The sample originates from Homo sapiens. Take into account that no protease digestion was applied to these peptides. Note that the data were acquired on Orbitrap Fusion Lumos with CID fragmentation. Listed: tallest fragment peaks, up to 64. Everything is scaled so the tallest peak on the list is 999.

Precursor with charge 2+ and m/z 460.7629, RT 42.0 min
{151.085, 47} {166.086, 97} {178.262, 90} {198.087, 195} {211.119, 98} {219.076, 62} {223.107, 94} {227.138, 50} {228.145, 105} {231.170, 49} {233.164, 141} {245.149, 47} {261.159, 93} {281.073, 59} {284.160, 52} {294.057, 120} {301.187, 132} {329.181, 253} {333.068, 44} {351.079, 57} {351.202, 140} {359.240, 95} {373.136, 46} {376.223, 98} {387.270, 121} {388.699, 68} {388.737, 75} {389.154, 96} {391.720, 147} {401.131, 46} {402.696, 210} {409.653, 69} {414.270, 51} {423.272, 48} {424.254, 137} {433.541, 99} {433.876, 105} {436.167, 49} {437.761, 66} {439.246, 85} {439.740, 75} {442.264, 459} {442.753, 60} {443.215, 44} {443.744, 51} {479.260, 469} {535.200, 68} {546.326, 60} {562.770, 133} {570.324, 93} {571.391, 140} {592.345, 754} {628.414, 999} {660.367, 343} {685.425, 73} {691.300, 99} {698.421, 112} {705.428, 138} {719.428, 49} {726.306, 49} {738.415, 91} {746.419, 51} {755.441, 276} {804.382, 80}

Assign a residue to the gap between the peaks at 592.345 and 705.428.
Measured gap 113.083 versus residue mass 113.084: a match to leucine or isoleucine (L/I).

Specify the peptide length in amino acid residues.
Peptide length = 9 residues.

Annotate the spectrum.
166.086 y1, 198.087 b3-H2O, 223.107 y2, 301.187 a4, 329.181 b4, 351.202 y3, 388.737 y7^2+, 414.270 a5, 424.254 b5-H2O, 442.264 b5, 479.260 y4, 570.324 b6, 592.345 y5, 698.421 b7, 705.428 y6, 738.415 b8-NH3, 755.441 b8

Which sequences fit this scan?
GSALIQKGF (0.99)

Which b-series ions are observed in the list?
b4, b5, b6, b7 and b8.